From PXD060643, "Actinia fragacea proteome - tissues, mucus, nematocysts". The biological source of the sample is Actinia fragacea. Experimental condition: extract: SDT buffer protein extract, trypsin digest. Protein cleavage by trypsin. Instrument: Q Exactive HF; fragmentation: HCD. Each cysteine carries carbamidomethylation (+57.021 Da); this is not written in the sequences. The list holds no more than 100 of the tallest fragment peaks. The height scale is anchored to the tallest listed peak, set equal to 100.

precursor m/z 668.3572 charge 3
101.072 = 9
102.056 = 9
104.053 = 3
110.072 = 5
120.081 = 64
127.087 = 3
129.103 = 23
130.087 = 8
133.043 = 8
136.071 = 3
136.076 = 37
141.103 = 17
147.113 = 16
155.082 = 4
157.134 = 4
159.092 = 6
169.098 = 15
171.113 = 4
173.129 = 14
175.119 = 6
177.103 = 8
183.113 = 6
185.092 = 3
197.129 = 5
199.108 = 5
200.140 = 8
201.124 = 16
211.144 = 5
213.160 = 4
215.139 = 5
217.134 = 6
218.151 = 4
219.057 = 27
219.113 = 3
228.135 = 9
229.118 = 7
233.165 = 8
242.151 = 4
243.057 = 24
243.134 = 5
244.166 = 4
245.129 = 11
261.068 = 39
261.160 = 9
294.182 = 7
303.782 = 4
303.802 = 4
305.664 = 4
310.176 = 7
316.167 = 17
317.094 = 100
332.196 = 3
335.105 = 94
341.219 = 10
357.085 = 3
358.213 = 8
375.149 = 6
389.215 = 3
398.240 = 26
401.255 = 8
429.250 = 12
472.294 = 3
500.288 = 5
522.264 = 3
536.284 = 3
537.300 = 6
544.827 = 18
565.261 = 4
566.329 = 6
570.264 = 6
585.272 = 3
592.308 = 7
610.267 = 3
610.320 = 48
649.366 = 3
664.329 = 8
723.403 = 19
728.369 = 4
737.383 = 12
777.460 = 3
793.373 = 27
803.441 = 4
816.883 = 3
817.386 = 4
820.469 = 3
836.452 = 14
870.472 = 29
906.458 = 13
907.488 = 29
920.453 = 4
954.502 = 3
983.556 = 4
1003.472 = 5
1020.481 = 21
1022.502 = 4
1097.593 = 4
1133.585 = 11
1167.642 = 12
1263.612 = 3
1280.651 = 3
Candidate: KGYTDVEINIFLPDGPPK (confident)
Mods: none
Elemental formula: C93H143N21O28
Calculated mass: 2002.0411 Da
Intensity explained: 36%
Bond coverage: 12 of 17
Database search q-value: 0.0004
Source protein: Protocadherin-like protein (LOC116305383, A0A6P8IZC5)
Observed mass: 2002.050 Da
Peak assignments:
m/z 147.113: y(1)
m/z 244.166: y(2)
m/z 341.219: y(3)
m/z 171.113: y(3)²⁺
m/z 398.240: y(4)
m/z 610.320: y(6)
m/z 305.664: y(6)²⁺
m/z 723.403: y(7)
m/z 870.472: y(8)
m/z 983.556: y(9)
m/z 1097.593: y(10)
m/z 565.261: b(5)
m/z 664.329: b(6)
m/z 793.373: b(7)
m/z 906.458: b(8)
m/z 1133.585: b(10)
m/z 1280.651: b(11)
m/z 129.103: y(1)-H2O
m/z 130.087: y(1)-NH3
m/z 592.308: y(6)-H2O
m/z 169.098: b(2)-NH3
m/z 1003.472: b(9)-NH3
m/z 737.383: b(13)-NH3²⁺
m/z 358.213: int FLP
m/z 102.056: imm E
m/z 120.081: imm F
m/z 136.076: imm Y